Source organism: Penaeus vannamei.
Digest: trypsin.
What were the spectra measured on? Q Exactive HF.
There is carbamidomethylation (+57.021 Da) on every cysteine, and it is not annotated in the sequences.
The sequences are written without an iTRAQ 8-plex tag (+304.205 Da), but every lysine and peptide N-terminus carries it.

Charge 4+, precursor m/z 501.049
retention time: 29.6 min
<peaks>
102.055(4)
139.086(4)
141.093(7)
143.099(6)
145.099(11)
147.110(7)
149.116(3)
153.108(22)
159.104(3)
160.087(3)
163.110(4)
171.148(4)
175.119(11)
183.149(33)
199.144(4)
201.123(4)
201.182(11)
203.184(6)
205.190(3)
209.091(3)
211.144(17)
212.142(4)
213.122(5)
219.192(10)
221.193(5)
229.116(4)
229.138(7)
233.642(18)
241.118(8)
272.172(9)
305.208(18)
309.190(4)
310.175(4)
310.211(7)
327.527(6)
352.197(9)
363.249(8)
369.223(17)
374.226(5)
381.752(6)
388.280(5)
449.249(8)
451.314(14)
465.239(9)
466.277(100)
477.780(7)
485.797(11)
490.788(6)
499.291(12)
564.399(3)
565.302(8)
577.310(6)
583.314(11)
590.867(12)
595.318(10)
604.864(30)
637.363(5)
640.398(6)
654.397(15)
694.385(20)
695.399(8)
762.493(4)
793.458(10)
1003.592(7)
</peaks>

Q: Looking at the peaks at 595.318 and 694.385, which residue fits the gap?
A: gap=99.067; residue=valine (V); residue mass=99.068

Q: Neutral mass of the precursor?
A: The value is 2000.167 Da, the product of (m/z − 1.00728) and 4.

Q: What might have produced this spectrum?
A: CTKPIVVEPPPR
Match confidence: secure
Not ruled out: none in contention

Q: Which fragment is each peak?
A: immonium E (102.055) | internal-VV-CO (171.148) | y1+ (175.119) | internal-PI-CO (183.149) | internal-VV (199.144) | internal-VE-CO (201.123) | internal-PI (211.144) | internal-VE (229.116) | y4++ (233.642) | y2+ (272.172) | internal-PIV (310.211) | y3-NH3+ (352.197) | y3+ (369.223) | y4-NH3+ (449.249) | b1+ (465.239) | y4+ (466.277) | b3-H2O++ (490.788) | y5-H2O+ (577.310) | y5+ (595.318) | b5++ (604.864) | b6++ (654.397) | y6+ (694.385) | y7+ (793.458) | y9+ (1003.592)

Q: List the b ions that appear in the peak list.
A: b1, b5 and b6.

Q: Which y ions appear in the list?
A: y1, y2, y3, y4, y5, y6, y7 and y9.

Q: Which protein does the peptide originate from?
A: Basement membrane-specific heparan sulfate proteoglycan core protein (C7M84_024880, A0A3R7MHL2), residues 206 to 217.